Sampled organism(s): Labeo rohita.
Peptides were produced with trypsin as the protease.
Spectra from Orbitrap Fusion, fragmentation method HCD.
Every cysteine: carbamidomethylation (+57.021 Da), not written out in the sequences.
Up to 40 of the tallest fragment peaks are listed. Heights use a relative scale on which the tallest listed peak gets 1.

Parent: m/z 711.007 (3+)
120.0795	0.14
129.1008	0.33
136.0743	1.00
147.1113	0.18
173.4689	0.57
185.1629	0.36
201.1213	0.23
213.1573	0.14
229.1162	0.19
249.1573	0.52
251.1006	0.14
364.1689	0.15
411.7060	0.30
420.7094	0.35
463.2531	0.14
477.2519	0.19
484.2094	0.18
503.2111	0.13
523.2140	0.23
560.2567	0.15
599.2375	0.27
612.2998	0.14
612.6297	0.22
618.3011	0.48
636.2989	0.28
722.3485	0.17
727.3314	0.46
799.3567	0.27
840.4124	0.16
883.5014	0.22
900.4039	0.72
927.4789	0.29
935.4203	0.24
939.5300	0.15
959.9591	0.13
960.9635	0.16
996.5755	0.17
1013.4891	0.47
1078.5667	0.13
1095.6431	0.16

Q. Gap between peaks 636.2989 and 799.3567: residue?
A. The spacing of 163.0578 matches tyrosine (Y), whose residue mass is 163.0633.

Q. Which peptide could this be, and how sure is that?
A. YDPRDDDKLLTYLCTDK [0.99]

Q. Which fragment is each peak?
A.
129.1008,y(1)-18
136.0743,immonium Y
147.1113,y(1)
251.1006,a(2)
484.2094,internal DPRD
503.2111,b(8)(2+)
523.2140,y(4)
599.2375,internal PRDDD
618.3011,y(15)(3+)
636.2989,y(5)
727.3314,internal PRDDDK
799.3567,y(6)
900.4039,y(7)
935.4203,b(15)(2+)
1013.4891,y(8)